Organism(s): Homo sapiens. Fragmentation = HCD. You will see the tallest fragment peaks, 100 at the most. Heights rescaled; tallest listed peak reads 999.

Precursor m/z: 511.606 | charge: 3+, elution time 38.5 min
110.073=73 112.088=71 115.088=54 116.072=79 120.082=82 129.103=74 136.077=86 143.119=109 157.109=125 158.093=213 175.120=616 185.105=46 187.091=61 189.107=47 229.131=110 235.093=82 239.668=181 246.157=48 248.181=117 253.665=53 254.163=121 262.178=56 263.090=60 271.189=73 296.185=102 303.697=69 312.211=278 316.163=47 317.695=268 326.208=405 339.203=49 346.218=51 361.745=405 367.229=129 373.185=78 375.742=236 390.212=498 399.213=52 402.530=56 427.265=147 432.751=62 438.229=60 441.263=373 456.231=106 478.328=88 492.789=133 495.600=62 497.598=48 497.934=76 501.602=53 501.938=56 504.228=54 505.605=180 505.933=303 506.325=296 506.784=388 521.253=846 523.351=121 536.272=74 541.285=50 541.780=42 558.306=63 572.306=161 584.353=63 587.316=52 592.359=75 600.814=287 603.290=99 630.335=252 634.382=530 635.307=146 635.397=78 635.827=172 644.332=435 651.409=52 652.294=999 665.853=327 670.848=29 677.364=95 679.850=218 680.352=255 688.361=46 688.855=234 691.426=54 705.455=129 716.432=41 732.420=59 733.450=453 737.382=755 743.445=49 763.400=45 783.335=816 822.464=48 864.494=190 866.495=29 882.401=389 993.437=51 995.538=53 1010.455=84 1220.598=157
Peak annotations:
112.088: immonium R-NH3
157.109: b2++
158.093: y1-NH3+
175.120: y1+
229.131: y2-NH3+
235.093: internal MM-CO
246.157: y2+
253.665: b4-NH3++
254.163: internal RP
262.178: b4++
263.090: internal MM
296.185: b2-NH3+
316.163: y3-NH3+
317.695: b5-NH3++
326.208: b5++
339.203: internal PIQ
367.229: b6-NH3++
373.185: y4-NH3+
375.742: b6++
390.212: y4+
432.751: b7-NH3++
441.263: b7++
504.228: y5-NH3+
505.605: precursor-H2O+++
505.933: precursor-NH3+++
506.325: b4-NH3+
506.784: b8++
521.253: y5+
523.351: b4+
572.306: b9++
600.814: b10++
634.382: b5-NH3+
644.332: b11++
651.409: b5+
652.294: y6+
670.848: b12-H2O++
679.850: b12++
680.352: b12++ isotope
688.855: y12++
733.450: b6-NH3+
783.335: y7+
864.494: b7-NH3+
882.401: y8+
993.437: y9-NH3+
995.538: b8-NH3+
1010.455: y9+
1220.598: y11+
Candidate sequences:
1. RRPIQVMMMGSAR (high, 99%)
Modified residues: none | Elemental formula: C62H113N23O16S3 | Explained intensity: 67% | Bond coverage: 11 of 12 | Protein match: Cyclin-dependent kinase inhibitor 2A (CDKN2A, P42771) | Protein positions: 46-58 | Organism: Homo sapiens | Order not fixed by the main ion series: P3-I4